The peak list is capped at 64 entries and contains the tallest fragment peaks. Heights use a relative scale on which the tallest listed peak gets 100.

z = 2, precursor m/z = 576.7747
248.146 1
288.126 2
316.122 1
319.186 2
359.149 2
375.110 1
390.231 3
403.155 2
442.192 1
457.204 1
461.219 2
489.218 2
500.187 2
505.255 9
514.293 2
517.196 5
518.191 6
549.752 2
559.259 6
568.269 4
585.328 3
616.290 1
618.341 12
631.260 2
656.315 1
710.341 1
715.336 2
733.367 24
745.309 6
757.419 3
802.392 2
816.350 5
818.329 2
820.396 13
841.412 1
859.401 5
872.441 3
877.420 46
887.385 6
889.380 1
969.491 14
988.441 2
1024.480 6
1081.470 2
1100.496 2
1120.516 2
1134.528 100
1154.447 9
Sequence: QFGSDLDAATK (99%)
Modified residues: none
Formula: C49H77N13O19
Calculated mass: 1151.5459 Da
Matched intensity: 45%
Protein: ATP synthase subunit alpha (PDIGIT_LOCUS2153, A0A9W4U388)
Residues whose order the peaks leave open: A8-K11
Fragment assignments:
316.122 → b_3-17
390.231 → y_4
403.155 → b_4-17
505.255 → y_5
517.196 → b_5-18
568.269 → p-17^2
618.341 → y_6
631.260 → b_6-17
733.367 → y_7
745.309 → b_7-18
802.392 → y_8-18
816.350 → b_8-18
820.396 → y_8
859.401 → y_9-18
877.420 → y_9
887.385 → b_9-18
1024.480 → y_10

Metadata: The sample originates from Periconia digitata. Sample details: strain: Y3 (CNCM I-4278); material: mycelium. Enzymatic digestion was performed using trypsin. Mass spectrometer: timsTOF Pro.